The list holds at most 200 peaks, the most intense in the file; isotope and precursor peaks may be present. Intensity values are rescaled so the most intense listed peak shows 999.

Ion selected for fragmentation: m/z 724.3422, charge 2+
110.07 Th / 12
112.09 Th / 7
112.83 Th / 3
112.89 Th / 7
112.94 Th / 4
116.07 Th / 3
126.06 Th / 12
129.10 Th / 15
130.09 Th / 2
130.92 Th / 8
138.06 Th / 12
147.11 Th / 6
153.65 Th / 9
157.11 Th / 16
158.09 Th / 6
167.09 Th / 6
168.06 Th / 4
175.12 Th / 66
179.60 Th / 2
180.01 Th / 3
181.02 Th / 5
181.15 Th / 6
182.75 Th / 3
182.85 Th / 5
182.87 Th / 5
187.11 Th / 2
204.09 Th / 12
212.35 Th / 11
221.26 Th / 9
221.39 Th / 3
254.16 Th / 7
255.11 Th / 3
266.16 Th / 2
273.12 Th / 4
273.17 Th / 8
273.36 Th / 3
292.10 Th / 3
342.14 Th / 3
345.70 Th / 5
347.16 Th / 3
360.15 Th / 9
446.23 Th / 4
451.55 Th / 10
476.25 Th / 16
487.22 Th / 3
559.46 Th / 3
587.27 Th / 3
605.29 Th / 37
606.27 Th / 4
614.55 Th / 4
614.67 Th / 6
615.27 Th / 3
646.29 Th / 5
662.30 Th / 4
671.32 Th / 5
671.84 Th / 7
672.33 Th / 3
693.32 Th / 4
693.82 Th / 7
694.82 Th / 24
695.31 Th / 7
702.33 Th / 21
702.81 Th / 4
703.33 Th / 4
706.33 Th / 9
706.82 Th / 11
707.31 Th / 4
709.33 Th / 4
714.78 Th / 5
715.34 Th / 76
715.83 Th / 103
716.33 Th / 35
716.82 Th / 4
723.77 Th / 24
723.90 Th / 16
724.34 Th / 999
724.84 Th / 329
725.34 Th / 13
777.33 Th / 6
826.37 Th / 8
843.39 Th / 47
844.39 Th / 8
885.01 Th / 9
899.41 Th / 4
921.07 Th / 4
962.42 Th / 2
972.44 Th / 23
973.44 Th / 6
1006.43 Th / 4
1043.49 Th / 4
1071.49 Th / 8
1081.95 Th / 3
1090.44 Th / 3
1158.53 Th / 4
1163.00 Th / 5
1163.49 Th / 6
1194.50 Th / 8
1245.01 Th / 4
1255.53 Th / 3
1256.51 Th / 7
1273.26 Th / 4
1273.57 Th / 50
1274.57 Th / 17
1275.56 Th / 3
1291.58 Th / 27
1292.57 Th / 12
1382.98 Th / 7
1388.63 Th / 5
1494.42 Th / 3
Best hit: RPSTTQGDEVSDR
P(correct): 99%
Mods: none | Calculated monoisotopic mass: 1446.6699 Da | Mass error: -0.0 ppm | Cleavages seen: 9 of 12 | From protein: 25S rRNA (cytosine(2870)-C(5))-methyltransferase (NOP2, P40991)
Labelled peaks:
* 112.09 = Imm-R-NH3
* 157.11 = y1-H2O
* 158.09 = y1-NH3
* 175.12 = y1
* 187.11 = internal-VS
* 254.16 = b2
* 273.12 = y2-NH3
* 360.15 = y3-NH3
* 476.25 = y4
* 587.27 = y5-H2O
* 605.29 = y5
* 646.29 = y12^2
* 715.34 = precursor-H2O^2
* 715.83 = precursor-NH3^2
* 716.33 = precursor-NH3^2+i
* 724.34 = precursor^2
* 724.84 = precursor^2+i
* 777.33 = y7
* 826.37 = b8-NH3
* 843.39 = b8
* 972.44 = b9
* 973.44 = b9+i
* 1006.43 = y9
* 1071.49 = b10
* 1090.44 = y10-NH3
* 1158.53 = b11
* 1194.50 = y11
* 1255.53 = b12-H2O
* 1256.51 = b12-NH3
* 1273.57 = b12
* 1274.57 = b12+i
* 1291.58 = y12

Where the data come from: The sample was prepared from Saccharomyces cerevisiae. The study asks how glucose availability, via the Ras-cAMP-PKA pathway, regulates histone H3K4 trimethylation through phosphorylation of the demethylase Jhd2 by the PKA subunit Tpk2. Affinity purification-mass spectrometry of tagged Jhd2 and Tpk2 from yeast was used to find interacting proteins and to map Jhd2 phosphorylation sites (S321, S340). Conditions of this sample: material: affinity-purified protein complexes from cell lysate; medium: YPD rich medium; time: grown to OD600 1.0; extract: anti-FLAG or IgG bead affinity purification, on-bead trypsin digest. Cleaved with trypsin. The mass spectrometer used was Q Exactive HF, with HCD as the fragmentation method.